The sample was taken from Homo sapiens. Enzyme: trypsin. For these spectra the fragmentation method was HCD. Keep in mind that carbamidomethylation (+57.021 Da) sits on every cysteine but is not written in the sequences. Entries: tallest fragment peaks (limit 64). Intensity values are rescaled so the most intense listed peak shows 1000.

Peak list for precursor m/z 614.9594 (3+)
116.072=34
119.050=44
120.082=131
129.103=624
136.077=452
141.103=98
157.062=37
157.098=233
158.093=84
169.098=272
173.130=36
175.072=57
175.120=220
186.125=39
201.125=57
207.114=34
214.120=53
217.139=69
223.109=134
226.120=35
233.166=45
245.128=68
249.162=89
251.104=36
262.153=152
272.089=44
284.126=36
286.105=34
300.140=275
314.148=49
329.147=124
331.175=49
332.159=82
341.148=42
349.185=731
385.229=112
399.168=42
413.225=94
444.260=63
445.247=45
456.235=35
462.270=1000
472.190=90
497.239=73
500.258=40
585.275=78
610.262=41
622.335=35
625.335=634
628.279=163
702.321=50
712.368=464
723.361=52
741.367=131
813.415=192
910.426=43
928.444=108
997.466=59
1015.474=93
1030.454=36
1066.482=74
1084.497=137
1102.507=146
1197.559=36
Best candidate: GVGDPAMISSDTSYLSSR (very strong)
Modifications: none | Molecular formula: C76H123N21O30S | Intensity explained: 86% | Bond coverage: 15 of 17 | Protein: 1-aminocyclopropane-1-carboxylate synthase-like protein 1 (ACCS, Q96QU6) | Protein positions: 49-66 | Taxon: Homo sapiens | Measured neutral mass: 1841.856 Da
Marked peaks:
* 129.103 = a2
* 136.077 = Y immonium
* 141.103 = internal PA-CO
* 157.062 = internal SS-H2O
* 157.098 = b2
* 158.093 = y1-NH3
* 169.098 = internal PA
* 173.130 = internal IS-CO
* 175.072 = internal SS
* 175.120 = y1
* 186.125 = a3
* 201.125 = internal IS
* 214.120 = b3
* 223.109 = internal SY-CO
* 245.128 = y2-NH3
* 251.104 = internal SY
* 262.153 = y2
* 284.126 = internal DPA
* 300.140 = internal PAM
* 329.147 = b4
* 331.175 = y3-H2O
* 332.159 = y3-NH3
* 341.148 = internal GDPA
* 349.185 = y3
* 413.225 = internal PAMI
* 444.260 = y4-H2O
* 445.247 = y4-NH3
* 462.270 = y4
* 497.239 = b6
* 500.258 = internal PAMIS
* 625.335 = y5
* 628.279 = b7
* 712.368 = y6
* 723.361 = b8-H2O
* 741.367 = b8
* 813.415 = y7
* 910.426 = y8-H2O
* 928.444 = y8
* 997.466 = y9-H2O
* 1015.474 = y9
* 1030.454 = b11
* 1084.497 = y10-H2O
* 1102.507 = y10